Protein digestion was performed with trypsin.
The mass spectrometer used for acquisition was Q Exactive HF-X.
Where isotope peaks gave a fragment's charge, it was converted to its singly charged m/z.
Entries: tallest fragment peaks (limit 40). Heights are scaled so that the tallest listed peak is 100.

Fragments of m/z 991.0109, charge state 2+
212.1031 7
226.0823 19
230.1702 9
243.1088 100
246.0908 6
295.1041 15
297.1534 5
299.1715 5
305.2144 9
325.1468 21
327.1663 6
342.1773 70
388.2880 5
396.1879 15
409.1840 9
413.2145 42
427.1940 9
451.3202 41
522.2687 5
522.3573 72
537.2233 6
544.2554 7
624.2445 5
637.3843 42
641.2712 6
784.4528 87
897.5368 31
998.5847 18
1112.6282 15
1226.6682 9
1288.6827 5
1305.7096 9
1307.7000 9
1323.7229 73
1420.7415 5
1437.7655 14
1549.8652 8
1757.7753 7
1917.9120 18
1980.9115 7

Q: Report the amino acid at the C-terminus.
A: K (lysine).

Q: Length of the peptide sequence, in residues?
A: 15 residues in total.

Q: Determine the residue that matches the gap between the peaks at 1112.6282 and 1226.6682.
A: It works out to 114.0400, which fits asparagine (N) (residue mass 114.0429).

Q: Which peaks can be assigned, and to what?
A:
y1 451.3202
y2 522.3573
y3 637.3843
y4 784.4528
y5 897.5368
y6 998.5847
y7 1112.6282
y8 1226.6682
y9 1323.7229
y10 1437.7655
b2 243.1088
b3 342.1773
b4 413.2145
b5 544.2554
y9-H2O 1305.7096
y10-NH3 1420.7415
b2-NH3 226.0823
b3-NH3 325.1468
b4-NH3 396.1879
b6-NH3 641.2712
internal NP 212.1031
internal MN 246.0908
internal QVA 299.1715
internal PNNT 427.1940
whole tag 305.2144

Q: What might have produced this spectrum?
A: NQVAMNPNNTIFDAK(tmtpro), probability 99%

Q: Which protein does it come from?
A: Heat shock-related 70 kDa protein 2 (HSPA2, A0A9F2WGJ4), residues 58 to 72.

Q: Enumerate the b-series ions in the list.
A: b2, b3, b4 and b5.

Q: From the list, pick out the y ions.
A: y1, y2, y3, y4, y5, y6, y7, y8, y9 and y10.